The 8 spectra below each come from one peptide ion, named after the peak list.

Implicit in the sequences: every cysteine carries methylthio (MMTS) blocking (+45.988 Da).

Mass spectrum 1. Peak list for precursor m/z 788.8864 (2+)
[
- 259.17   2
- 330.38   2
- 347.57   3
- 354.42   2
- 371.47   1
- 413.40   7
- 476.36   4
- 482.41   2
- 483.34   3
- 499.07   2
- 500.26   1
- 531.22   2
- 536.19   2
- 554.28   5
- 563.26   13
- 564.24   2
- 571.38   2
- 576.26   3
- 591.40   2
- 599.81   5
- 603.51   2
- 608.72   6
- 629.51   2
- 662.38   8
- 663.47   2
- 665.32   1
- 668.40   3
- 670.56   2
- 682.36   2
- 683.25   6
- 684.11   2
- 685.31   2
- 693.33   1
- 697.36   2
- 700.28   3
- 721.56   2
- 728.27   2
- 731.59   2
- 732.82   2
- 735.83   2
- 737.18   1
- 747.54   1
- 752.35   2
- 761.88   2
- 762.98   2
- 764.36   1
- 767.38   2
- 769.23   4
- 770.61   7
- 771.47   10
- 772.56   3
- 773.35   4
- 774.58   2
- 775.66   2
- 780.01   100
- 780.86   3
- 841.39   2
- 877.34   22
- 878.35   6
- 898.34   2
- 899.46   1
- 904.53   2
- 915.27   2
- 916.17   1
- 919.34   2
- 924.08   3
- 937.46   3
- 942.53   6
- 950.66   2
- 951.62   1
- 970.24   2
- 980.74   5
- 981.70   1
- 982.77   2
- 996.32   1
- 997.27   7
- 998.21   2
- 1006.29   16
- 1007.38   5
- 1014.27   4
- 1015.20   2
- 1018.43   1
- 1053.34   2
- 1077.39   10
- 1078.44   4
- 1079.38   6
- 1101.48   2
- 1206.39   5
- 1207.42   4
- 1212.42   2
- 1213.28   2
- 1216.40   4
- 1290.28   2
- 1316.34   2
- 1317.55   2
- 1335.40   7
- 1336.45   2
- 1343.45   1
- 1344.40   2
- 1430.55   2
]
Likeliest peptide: QLEEAESQVSQ[Deamidated]LSK (confidence 98%)
Ions assigned:
| m/z | ion |
|---|---|
| 563.26 | y(5) |
| 662.38 | y(6) |
| 877.34 | y(8) |
| 1006.29 | y(9) |
| 1077.39 | y(10) |
| 1206.39 | y(11) |
| 1335.40 | y(12) |
| 668.40 | y(12)^2+ |
| 700.28 | b(6) |
| 1014.27 | b(9) |
| 773.35 | y(7)-NH3 |
| 554.28 | b(5)-NH3 |
| 683.25 | b(6)-NH3 |
| 769.23 | b(7)-H2O |
| 898.34 | b(8)-NH3 |
| 997.27 | b(9)-NH3 |
| 780.01 | p-H2O^2+ |
| 564.24 | y(5) M+1 |
| 663.47 | y(6) M+1 |
| 684.11 | b(6)-NH3 M+1 |
| 878.35 | y(8) M+1 |
| 899.46 | b(8)-NH3 M+1 |
| 998.21 | b(9)-NH3 M+1 |
| 1007.38 | y(9) M+1 |
| 1015.20 | b(9) M+1 |
| 1078.44 | y(10) M+1 |
| 1207.42 | y(11) M+1 |
| 1336.45 | y(12) M+1 |

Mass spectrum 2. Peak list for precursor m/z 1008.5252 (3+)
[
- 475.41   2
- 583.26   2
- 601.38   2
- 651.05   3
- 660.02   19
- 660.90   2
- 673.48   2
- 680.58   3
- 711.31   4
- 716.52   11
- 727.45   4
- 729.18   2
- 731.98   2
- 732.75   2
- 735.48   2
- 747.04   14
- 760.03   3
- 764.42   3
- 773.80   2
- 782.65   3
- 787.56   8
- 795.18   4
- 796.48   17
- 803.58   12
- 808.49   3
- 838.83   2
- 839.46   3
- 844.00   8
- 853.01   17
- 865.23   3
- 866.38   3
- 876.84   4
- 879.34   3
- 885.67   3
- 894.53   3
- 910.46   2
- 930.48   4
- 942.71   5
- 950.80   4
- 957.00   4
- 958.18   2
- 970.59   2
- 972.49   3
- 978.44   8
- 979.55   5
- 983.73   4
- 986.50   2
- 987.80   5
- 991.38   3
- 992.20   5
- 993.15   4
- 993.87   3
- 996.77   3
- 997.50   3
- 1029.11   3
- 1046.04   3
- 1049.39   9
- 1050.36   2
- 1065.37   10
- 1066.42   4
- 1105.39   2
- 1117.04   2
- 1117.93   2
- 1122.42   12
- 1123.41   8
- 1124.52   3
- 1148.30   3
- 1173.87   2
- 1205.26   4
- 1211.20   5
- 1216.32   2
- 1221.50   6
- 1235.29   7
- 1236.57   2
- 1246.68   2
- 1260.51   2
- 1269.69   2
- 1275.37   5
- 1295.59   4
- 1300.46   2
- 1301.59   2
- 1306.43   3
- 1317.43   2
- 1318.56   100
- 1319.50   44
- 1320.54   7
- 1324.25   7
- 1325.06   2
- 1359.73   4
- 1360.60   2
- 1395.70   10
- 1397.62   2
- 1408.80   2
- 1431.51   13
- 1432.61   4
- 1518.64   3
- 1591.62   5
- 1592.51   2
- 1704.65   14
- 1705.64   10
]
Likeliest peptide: LTYKEEDVAWADAVIPVGGDGTFLVAASK picked at isotope +1 (confidence 99%)
Ions assigned:
| m/z | ion |
|---|---|
| 1065.37 | y(11) |
| 1122.42 | y(12) |
| 1221.50 | y(13) |
| 1318.56 | y(14) |
| 660.02 | y(14)^2+ |
| 1431.51 | y(15) |
| 716.52 | y(15)^2+ |
| 894.53 | y(19)^2+ |
| 879.34 | b(7) |
| 1049.39 | b(9) |
| 1306.43 | b(11) |
| 747.04 | b(13)^2+ |
| 1591.62 | b(14) |
| 796.48 | b(14)^2+ |
| 1704.65 | b(15) |
| 853.01 | b(15)^2+ |
| 950.80 | b(17)^2+ |
| 991.38 | y(10)-NH3 |
| 1105.39 | y(12)-NH3 |
| 844.00 | b(15)-H2O^2+ |
| 978.44 | b(8) or y(20)-H2O^2+ |
| 1395.70 | y(27)-H2O^2+ or b(27)^2+ |
| 1050.36 | b(9) M+1 |
| 1066.42 | y(11) M+1 |
| 1123.41 | y(12) M+1 |
| 1319.50 | y(14) M+1 |
| 1432.61 | y(15) M+1 |
| 1592.51 | b(14) M+1 |
| 1705.64 | b(15) M+1 |

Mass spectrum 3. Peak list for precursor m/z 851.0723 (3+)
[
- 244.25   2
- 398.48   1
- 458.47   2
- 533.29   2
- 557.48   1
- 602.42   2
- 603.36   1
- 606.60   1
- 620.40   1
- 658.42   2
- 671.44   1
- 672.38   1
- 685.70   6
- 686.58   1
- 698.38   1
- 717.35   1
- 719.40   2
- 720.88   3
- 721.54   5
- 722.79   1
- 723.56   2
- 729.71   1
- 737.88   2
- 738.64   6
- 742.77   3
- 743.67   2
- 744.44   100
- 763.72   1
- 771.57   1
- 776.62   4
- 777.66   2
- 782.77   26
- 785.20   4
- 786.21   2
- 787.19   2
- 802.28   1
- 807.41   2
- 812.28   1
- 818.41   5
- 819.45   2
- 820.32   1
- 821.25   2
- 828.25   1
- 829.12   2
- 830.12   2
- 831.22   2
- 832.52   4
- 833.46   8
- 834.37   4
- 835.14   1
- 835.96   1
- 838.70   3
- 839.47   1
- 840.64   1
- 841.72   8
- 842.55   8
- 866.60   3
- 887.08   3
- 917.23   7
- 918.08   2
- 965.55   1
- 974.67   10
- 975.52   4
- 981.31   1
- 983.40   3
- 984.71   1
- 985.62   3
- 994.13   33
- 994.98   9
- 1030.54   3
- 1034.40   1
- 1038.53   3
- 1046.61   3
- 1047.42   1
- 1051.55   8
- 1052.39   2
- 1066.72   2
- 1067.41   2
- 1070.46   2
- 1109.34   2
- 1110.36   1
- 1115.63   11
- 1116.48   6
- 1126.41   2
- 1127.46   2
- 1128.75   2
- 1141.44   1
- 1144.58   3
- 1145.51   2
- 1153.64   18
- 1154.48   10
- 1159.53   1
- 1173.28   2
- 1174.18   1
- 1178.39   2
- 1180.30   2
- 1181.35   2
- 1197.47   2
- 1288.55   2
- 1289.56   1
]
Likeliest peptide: GFDPGQDTYQAPTGGASVKVDVDPK picked at isotope +2 (confidence 90%); or GFDPGQDTYQ[Deamidated]APTGGASVKVDVDPK picked at isotope +1 (confidence 5%)
Ions assigned for the first candidate:
| m/z | ion |
|---|---|
| 720.88 | y(15)^2+ |
| 785.20 | y(16)^2+ |
| 917.23 | y(18)^2+ |
| 974.67 | y(19)^2+ |
| 1038.53 | y(20)^2+ |
| 1115.63 | y(22)^2+ |
| 744.44 | y(22)^3+ |
| 1173.28 | y(23)^2+ |
| 818.41 | b(8) |
| 1109.34 | b(10) |
| 1046.61 | b(21)^2+ |
| 1153.64 | b(23)^2+ |
| 782.77 | b(16)^2+ or y(23)^3+ |
| 819.45 | b(8) M+1 |
| 1110.36 | b(10) M+1 |

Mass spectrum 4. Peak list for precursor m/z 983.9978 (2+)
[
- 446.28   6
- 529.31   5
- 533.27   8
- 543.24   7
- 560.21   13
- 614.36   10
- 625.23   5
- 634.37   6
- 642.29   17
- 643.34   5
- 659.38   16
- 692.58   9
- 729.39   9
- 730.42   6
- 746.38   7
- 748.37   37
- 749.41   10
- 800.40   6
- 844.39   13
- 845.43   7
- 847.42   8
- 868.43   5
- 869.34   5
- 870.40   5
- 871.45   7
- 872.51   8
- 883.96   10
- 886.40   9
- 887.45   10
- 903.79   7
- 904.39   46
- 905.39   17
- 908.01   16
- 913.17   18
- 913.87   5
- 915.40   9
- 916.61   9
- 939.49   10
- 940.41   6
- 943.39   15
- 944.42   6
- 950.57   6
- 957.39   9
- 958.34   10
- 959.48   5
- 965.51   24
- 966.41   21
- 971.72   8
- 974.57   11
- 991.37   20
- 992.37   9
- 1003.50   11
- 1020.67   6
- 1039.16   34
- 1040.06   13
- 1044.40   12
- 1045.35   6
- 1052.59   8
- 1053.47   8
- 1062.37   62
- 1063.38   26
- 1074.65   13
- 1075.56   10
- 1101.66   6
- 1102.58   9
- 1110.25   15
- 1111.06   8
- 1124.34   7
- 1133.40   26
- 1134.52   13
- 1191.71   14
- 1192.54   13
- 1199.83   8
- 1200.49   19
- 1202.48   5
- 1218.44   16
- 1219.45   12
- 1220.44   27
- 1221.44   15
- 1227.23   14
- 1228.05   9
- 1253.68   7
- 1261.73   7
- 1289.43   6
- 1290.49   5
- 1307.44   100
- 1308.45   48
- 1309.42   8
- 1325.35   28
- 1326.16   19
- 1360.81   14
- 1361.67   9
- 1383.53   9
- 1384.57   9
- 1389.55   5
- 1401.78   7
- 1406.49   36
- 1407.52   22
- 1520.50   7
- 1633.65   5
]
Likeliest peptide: FGQNLVSSAASGVNTSGLEK picked at isotope +1 (confidence 98%)
Ions assigned:
| m/z | ion |
|---|---|
| 533.27 | y(5) |
| 748.37 | y(7) |
| 847.42 | y(8) |
| 991.37 | y(10) |
| 1062.37 | y(11) |
| 1133.40 | y(12) |
| 1220.44 | y(13) |
| 1307.44 | y(14) |
| 1406.49 | y(15) |
| 1633.65 | y(17) |
| 560.21 | b(5) |
| 746.38 | b(7) |
| 1218.44 | b(13) |
| 1520.50 | b(16) |
| 1202.48 | y(13)-H2O |
| 1289.43 | y(14)-H2O |
| 1389.55 | y(15)-NH3 |
| 543.24 | b(5)-NH3 |
| 957.39 | b(10)-H2O |
| 958.34 | b(10)-NH3 |
| 1200.49 | b(13)-H2O |
| 886.40 | y(9)-H2O or b(9)-H2O |
| 904.39 | y(9) or b(9) |
| 1044.40 | b(11)-H2O or y(11)-H2O |
| 974.57 | p-H2O^2+ |
| 749.41 | y(7) M+1 |
| 959.48 | b(10)-NH3 M+1 |
| 992.37 | y(10) M+1 |
| 1063.38 | y(11) M+1 |
| 1134.52 | y(12) M+1 |
| 1219.45 | b(13) M+1 |
| 1221.44 | y(13) M+1 |
| 1308.45 | y(14) M+1 |
| 1407.52 | y(15) M+1 |

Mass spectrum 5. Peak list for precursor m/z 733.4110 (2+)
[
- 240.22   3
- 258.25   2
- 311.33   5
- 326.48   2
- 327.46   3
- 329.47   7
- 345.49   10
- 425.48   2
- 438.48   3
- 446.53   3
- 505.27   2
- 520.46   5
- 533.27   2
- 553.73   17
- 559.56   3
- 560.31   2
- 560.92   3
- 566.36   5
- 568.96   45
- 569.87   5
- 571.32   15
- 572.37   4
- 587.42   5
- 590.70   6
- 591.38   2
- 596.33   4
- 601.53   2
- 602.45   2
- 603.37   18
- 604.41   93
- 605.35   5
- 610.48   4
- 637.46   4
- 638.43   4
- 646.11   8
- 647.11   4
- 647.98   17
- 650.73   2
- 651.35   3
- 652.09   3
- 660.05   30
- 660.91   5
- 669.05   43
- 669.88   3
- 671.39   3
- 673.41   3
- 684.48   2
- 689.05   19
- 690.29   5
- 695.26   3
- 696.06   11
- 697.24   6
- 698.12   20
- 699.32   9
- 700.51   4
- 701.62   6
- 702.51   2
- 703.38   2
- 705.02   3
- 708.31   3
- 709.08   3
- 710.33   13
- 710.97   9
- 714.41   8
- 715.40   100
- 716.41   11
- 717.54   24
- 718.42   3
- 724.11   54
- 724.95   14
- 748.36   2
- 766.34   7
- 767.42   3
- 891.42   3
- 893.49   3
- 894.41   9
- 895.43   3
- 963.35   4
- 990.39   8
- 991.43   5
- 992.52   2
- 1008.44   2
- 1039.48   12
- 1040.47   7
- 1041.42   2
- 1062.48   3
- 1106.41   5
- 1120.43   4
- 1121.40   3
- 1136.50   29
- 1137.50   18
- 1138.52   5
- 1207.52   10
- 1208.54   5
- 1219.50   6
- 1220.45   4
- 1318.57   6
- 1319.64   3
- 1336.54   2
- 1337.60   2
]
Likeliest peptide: KEAPPNEKPEVVK picked at isotope +1 (confidence 99%)
Ions assigned:
| m/z | ion |
|---|---|
| 571.32 | y(5) |
| 699.32 | y(6) |
| 1039.48 | y(9) |
| 1136.50 | y(10) |
| 568.96 | y(10)^2+ |
| 1207.52 | y(11) |
| 604.41 | y(11)^2+ |
| 669.05 | y(12)^2+ |
| 766.34 | b(7) |
| 894.41 | b(8) |
| 1120.43 | b(10) |
| 1219.50 | b(11) |
| 505.27 | b(5)-H2O |
| 748.36 | b(7)-H2O |
| 660.05 | b(12)^2+ or y(12)-H2O^2+ |
| 724.11 | p-H2O^2+ |
| 572.37 | y(5) M+1 |
| 700.51 | y(6) M+1 |
| 767.42 | b(7) M+1 |
| 895.43 | b(8) M+1 |
| 1040.47 | y(9) M+1 |
| 1121.40 | b(10) M+1 |
| 1137.50 | y(10) M+1 |
| 1208.54 | y(11) M+1 |
| 1220.45 | b(11) M+1 |

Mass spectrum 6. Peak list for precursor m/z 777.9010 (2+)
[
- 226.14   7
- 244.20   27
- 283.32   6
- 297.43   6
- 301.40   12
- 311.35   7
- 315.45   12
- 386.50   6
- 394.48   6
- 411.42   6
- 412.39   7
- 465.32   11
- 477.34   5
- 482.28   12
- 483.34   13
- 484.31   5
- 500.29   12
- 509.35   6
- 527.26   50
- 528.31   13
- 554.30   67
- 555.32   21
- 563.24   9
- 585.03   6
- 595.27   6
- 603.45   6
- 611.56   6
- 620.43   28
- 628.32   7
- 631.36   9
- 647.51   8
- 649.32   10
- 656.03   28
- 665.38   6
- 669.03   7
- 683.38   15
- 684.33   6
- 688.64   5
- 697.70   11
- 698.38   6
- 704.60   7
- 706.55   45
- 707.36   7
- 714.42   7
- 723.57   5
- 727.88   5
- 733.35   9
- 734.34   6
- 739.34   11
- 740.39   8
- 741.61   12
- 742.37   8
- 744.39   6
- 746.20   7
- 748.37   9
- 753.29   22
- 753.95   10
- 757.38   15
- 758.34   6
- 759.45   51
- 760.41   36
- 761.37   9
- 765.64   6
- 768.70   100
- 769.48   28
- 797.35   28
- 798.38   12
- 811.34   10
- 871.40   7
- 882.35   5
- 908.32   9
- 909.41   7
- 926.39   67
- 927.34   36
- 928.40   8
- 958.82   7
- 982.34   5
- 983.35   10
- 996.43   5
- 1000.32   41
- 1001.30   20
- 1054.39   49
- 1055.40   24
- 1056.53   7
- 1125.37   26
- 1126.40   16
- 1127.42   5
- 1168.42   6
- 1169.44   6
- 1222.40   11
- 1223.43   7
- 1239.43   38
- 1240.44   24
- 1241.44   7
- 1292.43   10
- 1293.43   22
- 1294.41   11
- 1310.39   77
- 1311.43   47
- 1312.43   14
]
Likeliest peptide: AATANAKENEPAAAPK picked at isotope +1 (confidence 99%)
Ions assigned:
| m/z | ion |
|---|---|
| 554.30 | y(6) |
| 683.38 | y(7) |
| 797.35 | y(8) |
| 926.39 | y(9) |
| 1054.39 | y(10) |
| 1125.37 | y(11) |
| 563.24 | y(11)^2+ |
| 1310.39 | y(13) |
| 706.55 | y(14)^2+ |
| 500.29 | b(6) |
| 628.32 | b(7) |
| 757.38 | b(8) |
| 871.40 | b(9) |
| 1000.32 | b(10) |
| 1168.42 | b(12) |
| 908.32 | y(9)-H2O |
| 482.28 | b(6)-H2O |
| 739.34 | b(8)-H2O |
| 982.34 | b(10)-H2O |
| 983.35 | b(10)-NH3 |
| 244.20 | y(2) or b(3) |
| 620.43 | y(12)^2+ or b(13)^2+ |
| 656.03 | y(13)^2+ or b(14)^2+ |
| 1222.40 | b(13)-NH3 or y(12)-NH3 |
| 1239.43 | y(12) or b(13) |
| 1292.43 | b(14)-H2O or y(13)-H2O |
| 1293.43 | b(14)-NH3 or y(13)-NH3 |
| 768.70 | p-H2O^2+ |
| 555.32 | y(6) M+1 |
| 684.33 | y(7) M+1 |
| 758.34 | b(8) M+1 |
| 798.38 | y(8) M+1 |
| 927.34 | y(9) M+1 |
| 1001.30 | b(10) M+1 |
| 1055.40 | y(10) M+1 |
| 1126.40 | y(11) M+1 |
| 1311.43 | y(13) M+1 |

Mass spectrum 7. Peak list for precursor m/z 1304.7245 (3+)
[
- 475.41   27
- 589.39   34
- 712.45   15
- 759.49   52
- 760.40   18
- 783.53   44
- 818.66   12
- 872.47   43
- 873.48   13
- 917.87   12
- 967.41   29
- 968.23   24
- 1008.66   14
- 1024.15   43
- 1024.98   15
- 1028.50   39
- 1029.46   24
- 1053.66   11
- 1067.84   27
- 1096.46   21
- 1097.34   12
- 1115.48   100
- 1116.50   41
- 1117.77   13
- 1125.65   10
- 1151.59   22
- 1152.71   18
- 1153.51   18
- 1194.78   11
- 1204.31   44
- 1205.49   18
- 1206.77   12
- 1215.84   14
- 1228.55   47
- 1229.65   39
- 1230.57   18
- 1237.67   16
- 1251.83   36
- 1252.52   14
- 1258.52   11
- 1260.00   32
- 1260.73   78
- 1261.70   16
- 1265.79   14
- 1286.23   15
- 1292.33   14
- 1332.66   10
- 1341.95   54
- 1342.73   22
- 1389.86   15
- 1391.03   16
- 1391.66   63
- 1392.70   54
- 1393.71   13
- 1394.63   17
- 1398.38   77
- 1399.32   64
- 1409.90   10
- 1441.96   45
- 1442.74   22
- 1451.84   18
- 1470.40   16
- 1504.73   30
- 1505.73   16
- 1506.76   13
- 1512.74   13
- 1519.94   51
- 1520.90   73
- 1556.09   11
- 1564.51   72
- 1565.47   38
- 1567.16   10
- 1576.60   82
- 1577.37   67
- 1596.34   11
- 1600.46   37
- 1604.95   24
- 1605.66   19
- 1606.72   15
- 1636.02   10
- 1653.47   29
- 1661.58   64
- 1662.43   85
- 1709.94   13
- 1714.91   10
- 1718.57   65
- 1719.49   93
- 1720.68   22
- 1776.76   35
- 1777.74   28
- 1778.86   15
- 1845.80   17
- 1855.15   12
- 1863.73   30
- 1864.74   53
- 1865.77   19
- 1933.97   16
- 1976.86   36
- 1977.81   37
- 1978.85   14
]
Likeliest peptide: KIIQSAAAPKPVGPYNQAVLSGNTLYISGVLGLNPSSGK picked at isotope +2 (confidence 85%); or KIIQSAAAPKPVGPYNQAVLSGNTLYISGVLGLN[Deamidated]PSSGK picked at isotope +1 (confidence 10%)
Ions assigned for the first candidate:
| m/z | ion |
|---|---|
| 589.39 | y(6) |
| 759.49 | y(8) |
| 872.47 | y(9) |
| 1028.50 | y(11) |
| 1115.48 | y(12) |
| 1228.55 | y(13) |
| 1391.66 | y(14) |
| 1504.73 | y(15) |
| 1605.66 | y(16) |
| 1776.76 | y(18) |
| 1863.73 | y(19) |
| 1976.86 | y(20) |
| 1451.84 | y(29)^2+ |
| 1564.51 | y(31)^2+ |
| 1714.91 | y(35)^2+ |
| 712.45 | b(7) |
| 783.53 | b(8) |
| 1008.66 | b(10) |
| 818.66 | b(16)^2+ |
| 917.87 | b(18)^2+ |
| 1933.97 | b(19) |
| 967.41 | b(19)^2+ |
| 1024.15 | b(20)^2+ |
| 1067.84 | b(21)^2+ |
| 1096.46 | b(22)^2+ |
| 1153.51 | b(23)^2+ |
| 1260.00 | b(25)^2+ |
| 1341.95 | b(26)^2+ |
| 1398.38 | b(27)^2+ |
| 1441.96 | b(28)^2+ |
| 1470.40 | b(29)^2+ |
| 1519.94 | b(30)^2+ |
| 1576.60 | b(31)^2+ |
| 1604.95 | b(32)^2+ |
| 1661.58 | b(33)^2+ |
| 1718.57 | b(34)^2+ |
| 1332.66 | b(26)-H2O^2+ |
| 1194.78 | b(24)-H2O^2+ or y(24)^2+ |
| 760.40 | y(8) M+1 |
| 873.48 | y(9) M+1 |
| 1029.46 | y(11) M+1 |
| 1116.50 | y(12) M+1 |
| 1229.65 | y(13) M+1 |
| 1392.70 | y(14) M+1 |
| 1505.73 | y(15) M+1 |
| 1606.72 | y(16) M+1 |
| 1777.74 | y(18) M+1 |
| 1977.81 | y(20) M+1 |

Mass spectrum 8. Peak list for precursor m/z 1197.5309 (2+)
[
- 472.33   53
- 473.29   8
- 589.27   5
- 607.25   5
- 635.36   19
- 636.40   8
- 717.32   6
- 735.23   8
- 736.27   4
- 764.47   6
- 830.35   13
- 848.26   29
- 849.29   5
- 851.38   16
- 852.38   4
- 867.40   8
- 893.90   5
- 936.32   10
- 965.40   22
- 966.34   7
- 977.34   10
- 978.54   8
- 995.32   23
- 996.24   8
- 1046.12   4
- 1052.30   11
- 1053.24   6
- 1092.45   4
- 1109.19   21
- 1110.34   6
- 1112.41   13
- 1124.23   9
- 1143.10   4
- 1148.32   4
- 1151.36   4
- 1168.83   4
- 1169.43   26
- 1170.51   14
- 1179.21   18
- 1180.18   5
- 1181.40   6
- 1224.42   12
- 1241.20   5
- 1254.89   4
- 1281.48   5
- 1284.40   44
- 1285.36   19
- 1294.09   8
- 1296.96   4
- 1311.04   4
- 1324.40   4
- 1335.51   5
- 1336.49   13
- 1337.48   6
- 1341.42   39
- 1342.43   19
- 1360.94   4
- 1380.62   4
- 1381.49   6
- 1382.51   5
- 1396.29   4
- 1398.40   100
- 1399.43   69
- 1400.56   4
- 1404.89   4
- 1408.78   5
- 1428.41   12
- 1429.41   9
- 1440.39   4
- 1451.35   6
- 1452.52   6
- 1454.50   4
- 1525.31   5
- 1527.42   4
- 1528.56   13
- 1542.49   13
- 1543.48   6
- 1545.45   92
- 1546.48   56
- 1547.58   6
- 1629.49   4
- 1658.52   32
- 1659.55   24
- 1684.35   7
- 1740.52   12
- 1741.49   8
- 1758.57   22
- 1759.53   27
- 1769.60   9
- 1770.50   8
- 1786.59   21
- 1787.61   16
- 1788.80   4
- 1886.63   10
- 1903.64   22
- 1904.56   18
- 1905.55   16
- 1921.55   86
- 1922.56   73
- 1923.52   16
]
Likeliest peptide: CATDAVQIFGGN[Deamidated]GFNSEYPVEK picked at isotope +1 (confidence 90%)
Ions assigned:
| m/z | ion |
|---|---|
| 472.33 | y(4) |
| 635.36 | y(5) |
| 851.38 | y(7) |
| 965.40 | y(8) |
| 1112.41 | y(9) |
| 1169.43 | y(10) |
| 1284.40 | y(11) |
| 1341.42 | y(12) |
| 1398.40 | y(13) |
| 1545.45 | y(14) |
| 1658.52 | y(15) |
| 1786.59 | y(16) |
| 893.90 | y(16)^2+ |
| 607.25 | b(6) |
| 735.23 | b(7) |
| 848.26 | b(8) |
| 995.32 | b(9) |
| 1052.30 | b(10) |
| 1109.19 | b(11) |
| 1224.42 | b(12) |
| 1281.48 | b(13) |
| 1428.41 | b(14) |
| 1542.49 | b(15) |
| 1629.49 | b(16) |
| 1758.57 | b(17) |
| 1921.55 | b(18) |
| 1151.36 | y(10)-H2O |
| 1324.40 | y(12)-NH3 |
| 1381.49 | y(13)-NH3 |
| 1527.42 | y(14)-H2O |
| 1528.56 | y(14)-NH3 |
| 1769.60 | y(16)-NH3 |
| 977.34 | b(9)-H2O |
| 1525.31 | b(15)-NH3 |
| 1740.52 | b(17)-H2O |
| 1903.64 | b(18)-H2O |
| 830.35 | b(8)-H2O or y(15)^2+ |
| 473.29 | y(4) M+1 |
| 636.40 | y(5) M+1 |
| 736.27 | b(7) M+1 |
| 849.29 | b(8) M+1 |
| 852.38 | y(7) M+1 |
| 966.34 | y(8) M+1 |
| 996.24 | b(9) M+1 |
| 1053.24 | b(10) M+1 |
| 1110.34 | b(11) M+1 |
| 1170.51 | y(10) M+1 |
| 1285.36 | y(11) M+1 |
| 1342.43 | y(12) M+1 |
| 1382.51 | y(13)-NH3 M+1 |
| 1399.43 | y(13) M+1 |
| 1429.41 | b(14) M+1 |
| 1543.48 | b(15) M+1 |
| 1546.48 | y(14) M+1 |
| 1659.55 | y(15) M+1 |
| 1759.53 | b(17) M+1 |
| 1770.50 | y(16)-NH3 M+1 |
| 1787.61 | y(16) M+1 |
| 1922.56 | b(18) M+1 |

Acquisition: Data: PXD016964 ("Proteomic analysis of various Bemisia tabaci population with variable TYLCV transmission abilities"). The sample was prepared from Bemisia tabaci. The sample: material: whole adult insects; medium: cotton seedlings. Enzymatic digestion was performed using trypsin. Measurements were performed with LTQ Orbitrap Velos as the instrument. MS2 resolution: low (0.5 m/z tolerance).